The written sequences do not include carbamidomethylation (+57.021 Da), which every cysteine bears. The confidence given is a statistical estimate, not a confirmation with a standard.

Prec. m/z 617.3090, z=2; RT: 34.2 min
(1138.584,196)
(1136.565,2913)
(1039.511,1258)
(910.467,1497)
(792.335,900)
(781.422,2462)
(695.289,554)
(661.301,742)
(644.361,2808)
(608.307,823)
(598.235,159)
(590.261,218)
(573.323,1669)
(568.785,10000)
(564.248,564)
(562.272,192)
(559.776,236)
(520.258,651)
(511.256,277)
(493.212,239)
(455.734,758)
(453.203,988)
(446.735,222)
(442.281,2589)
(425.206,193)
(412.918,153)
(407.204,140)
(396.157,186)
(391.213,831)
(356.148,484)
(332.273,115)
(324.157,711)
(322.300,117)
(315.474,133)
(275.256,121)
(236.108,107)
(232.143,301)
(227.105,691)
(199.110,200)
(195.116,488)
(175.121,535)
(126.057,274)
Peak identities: y1 at 175.121, b2 at 195.116, int PE-CO at 199.110, int PE at 227.105, y2 at 232.143, b3 at 324.157, int PEE at 356.148, y7²⁺ at 391.213, int EEH at 396.157, a4 at 425.206, y4 at 442.281, y8-H2O²⁺ at 446.735, b4 at 453.203, y8²⁺ at 455.734, int PEEH at 493.212, y9-H2O²⁺ at 511.256, y9²⁺ at 520.258, y10-H2O²⁺ at 559.776, a5 at 562.272, int PEEHA at 564.248, y10²⁺ at 568.785, y5 at 573.323, b5 at 590.261, precursor-H2O²⁺ at 608.307, y6 at 644.361, b6 at 661.301, int PEEHAM at 695.289, y7 at 781.422, b7 at 792.335, y8 at 910.467, y9 at 1039.511, y10 at 1136.565
Possible sequences:
1. PPEEHAMPIGR (99%)
Modifications: none | Elemental formula: C53H84N16O16S | Matched intensity: 96% | Protein match: Transcription factor ETV6 (ETV6, P41212) | Location: 324-334 | Taxon: Homo sapiens | Precursor neutral mass: 1232.603 Da | Stretches of unproven order: P8-I9

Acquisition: The sample comes from Homo sapiens. Tandem mass spectra were obtained by HCD.